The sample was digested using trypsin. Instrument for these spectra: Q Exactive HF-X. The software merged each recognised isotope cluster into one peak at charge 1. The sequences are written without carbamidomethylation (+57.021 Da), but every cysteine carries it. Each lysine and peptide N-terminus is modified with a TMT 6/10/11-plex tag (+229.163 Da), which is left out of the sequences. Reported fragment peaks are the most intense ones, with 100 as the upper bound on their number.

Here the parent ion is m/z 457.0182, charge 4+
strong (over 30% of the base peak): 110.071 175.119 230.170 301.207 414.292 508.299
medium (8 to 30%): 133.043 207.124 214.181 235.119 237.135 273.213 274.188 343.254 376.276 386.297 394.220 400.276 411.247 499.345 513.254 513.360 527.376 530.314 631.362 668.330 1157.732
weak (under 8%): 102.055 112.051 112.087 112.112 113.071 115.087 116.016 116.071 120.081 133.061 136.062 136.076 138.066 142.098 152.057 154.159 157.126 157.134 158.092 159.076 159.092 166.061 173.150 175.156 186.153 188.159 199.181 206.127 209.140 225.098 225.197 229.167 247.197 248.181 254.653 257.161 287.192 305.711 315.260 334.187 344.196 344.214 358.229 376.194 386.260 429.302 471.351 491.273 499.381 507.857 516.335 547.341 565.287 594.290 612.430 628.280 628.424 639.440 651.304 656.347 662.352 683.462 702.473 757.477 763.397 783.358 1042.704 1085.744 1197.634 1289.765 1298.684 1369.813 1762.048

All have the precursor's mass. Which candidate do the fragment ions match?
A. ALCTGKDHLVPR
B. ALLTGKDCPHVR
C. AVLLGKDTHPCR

Final answer: B, ALLTGKDCPHVR. The counts of b and y ions that match are 4 for A, 16 for B and 5 for C.

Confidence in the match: 99%
Fragment assignments: y1 = 175.119, y2 = 274.188, y3 = 411.247, y3²⁺ = 206.127, y4 = 508.299, y4²⁺ = 254.653, y5 = 668.330, y6 = 783.358, y8 = 1197.634, y9 = 1298.684, b1 = 301.207, b2 = 414.292, b3 = 527.376, b4 = 628.424, b6 = 1042.704, b7 = 1157.732, y1-NH3 = 158.092, y2-NH3 = 257.161, y3-NH3 = 394.220, y4-NH3 = 491.273, y5-NH3 = 651.304, a1 = 273.213, a2 = 386.297, a3 = 499.381, internal-TG = 159.076, internal-PH-CO = 207.124, internal-HV-CO = 209.140, internal-PH = 235.119, internal-HV = 237.135, internal-PHV = 334.187, internal-TGK = 516.335, internal-GKD = 530.314, internal-TGKD = 631.362, immonium H = 110.071, immonium R-NH3 = 112.087, immonium C(cam) = 133.043, whole tag = 230.170